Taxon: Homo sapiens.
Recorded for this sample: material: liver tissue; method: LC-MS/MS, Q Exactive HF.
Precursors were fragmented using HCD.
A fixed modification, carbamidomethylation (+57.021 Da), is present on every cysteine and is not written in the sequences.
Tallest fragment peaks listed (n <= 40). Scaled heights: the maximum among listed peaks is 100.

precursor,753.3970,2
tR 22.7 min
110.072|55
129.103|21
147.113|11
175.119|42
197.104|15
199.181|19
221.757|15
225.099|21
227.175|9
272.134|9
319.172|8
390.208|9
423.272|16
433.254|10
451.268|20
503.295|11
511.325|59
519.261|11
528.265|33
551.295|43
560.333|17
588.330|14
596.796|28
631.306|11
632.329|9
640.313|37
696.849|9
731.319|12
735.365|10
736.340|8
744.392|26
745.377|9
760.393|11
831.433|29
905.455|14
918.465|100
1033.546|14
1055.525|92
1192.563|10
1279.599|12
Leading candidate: LLSHHSAQELAGSR
Est. probability: 0.99
PTMs: none
Formula: C63H104N22O21
Theoretical neutral mass: 1504.7746 Da
Precursor mass error: +3.2 ppm
Explained intensity: 75%
Backbone bonds with an ion: 12 of 13
Organism: Homo sapiens
Observed mass: 1504.779 Da
Order not fixed by the main ion series: G12-S13
Assignments:
| m/z | ion |
|---|---|
| 110.072 | imm. H |
| 175.119 | y1 |
| 197.104 | internal SH-CO |
| 199.181 | a2 |
| 225.099 | internal SH |
| 227.175 | b2 |
| 319.172 | y3 |
| 390.208 | y4 |
| 423.272 | a4 |
| 433.254 | b4-H2O |
| 451.268 | b4 |
| 503.295 | y5 |
| 519.261 | y10-H2O 2+ |
| 528.265 | y10 2+ |
| 560.333 | a5 |
| 588.330 | b5 |
| 596.796 | y11 2+ |
| 631.306 | y12-H2O 2+ |
| 632.329 | y6 |
| 640.313 | y12 2+ |
| 696.849 | y13 2+ |
| 744.392 | precursor-H2O 2+ |
| 760.393 | y7 |
| 831.433 | y8 |
| 918.465 | y9 |
| 1055.525 | y10 |
| 1192.563 | y11 |
| 1279.599 | y12 |